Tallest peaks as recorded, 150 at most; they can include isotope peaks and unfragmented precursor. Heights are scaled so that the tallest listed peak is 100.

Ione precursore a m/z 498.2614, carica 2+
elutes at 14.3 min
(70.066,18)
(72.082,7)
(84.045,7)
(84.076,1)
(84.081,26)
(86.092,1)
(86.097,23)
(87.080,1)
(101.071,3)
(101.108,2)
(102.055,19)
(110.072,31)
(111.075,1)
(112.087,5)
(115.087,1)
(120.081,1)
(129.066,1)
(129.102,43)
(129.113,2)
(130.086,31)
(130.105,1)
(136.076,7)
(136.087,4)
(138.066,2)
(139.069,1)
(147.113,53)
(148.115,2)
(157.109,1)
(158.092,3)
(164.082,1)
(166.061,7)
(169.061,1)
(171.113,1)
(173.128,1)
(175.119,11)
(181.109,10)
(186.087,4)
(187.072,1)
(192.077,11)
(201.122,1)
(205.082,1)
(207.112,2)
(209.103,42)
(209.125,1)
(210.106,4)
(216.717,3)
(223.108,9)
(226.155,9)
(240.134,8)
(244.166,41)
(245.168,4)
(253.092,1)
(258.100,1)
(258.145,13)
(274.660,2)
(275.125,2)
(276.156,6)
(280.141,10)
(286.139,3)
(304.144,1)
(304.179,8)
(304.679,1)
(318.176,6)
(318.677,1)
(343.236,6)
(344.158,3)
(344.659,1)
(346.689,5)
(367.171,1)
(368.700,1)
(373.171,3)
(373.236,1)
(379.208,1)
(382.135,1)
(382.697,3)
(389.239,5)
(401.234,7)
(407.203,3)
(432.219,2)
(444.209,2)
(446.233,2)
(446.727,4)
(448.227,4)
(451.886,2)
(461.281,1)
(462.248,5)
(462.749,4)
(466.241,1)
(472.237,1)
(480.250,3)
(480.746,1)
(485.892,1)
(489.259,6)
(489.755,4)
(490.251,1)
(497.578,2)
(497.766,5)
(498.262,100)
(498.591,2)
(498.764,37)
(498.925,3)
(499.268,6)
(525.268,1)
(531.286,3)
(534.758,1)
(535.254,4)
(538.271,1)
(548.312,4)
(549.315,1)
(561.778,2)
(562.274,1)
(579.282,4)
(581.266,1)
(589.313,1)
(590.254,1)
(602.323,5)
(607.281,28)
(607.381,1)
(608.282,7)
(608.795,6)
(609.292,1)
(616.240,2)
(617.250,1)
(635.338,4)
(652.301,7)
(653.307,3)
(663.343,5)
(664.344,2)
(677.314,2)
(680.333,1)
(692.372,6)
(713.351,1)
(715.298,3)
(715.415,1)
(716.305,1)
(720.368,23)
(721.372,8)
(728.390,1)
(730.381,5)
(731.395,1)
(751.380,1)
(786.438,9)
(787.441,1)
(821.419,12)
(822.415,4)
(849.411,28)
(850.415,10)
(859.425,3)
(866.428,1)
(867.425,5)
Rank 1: SYRAELEK
Assignment confidence: 98%
Competing matches: none in contention
PTMs: none; Formula: C43H70N12O15; Calculated mass: 994.5084 Da; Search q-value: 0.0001; Taxon: Frankia alni; Measured neutral mass: 994.508 Da; Order not fixed by the main ion series: S1-R3, A4-E5
Matched peaks:
147.113,y1 +K
276.156,y2 +E
389.239,y3 +L
589.313,y5 +AE
407.203,b3 +SYR
607.281,b5 +AE
304.144,b5^2
720.368,b6 +L
849.411,b7 +E
129.102,y1-H2O
130.086,y1-NH3
258.145,y2-H2O
728.390,y6-NH3
446.233,y7-NH3^2
590.254,b5-NH3
223.108,a2
379.208,a3
692.372,a6
821.419,a7
489.259,p-H2O^2
498.262,p^2
84.045,imm(E-H2O)
84.081,imm(K-NH3)
86.097,imm(L/I)
101.108,imm(K)
102.055,imm(E)
112.087,imm(R-NH3)
129.113,imm(R)
136.076,imm(Y)
130.105,y1-H2O 13C
148.115,y1 13C
489.755,p-H2O^2 13C
498.764,p^2 13C
499.268,p^2 13C2
608.282,b5 13C
721.372,b6 13C
822.415,a7 13C
850.415,b7 13C
Likely co-fragmented peptide: AHASVADVPK, 2+, precursor 497.77. Ions: b2 209.103, y2 244.166, b3 280.141, y3 343.236, b4 367.171, b5 466.241, b7 652.301, y8 786.438

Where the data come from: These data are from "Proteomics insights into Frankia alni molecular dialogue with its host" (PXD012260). This one is from Frankia alni ACN14a. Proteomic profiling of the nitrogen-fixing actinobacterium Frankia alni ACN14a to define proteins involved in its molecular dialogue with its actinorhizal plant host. Proteins were digested with trypsin. Instrument for these spectra: Q Exactive.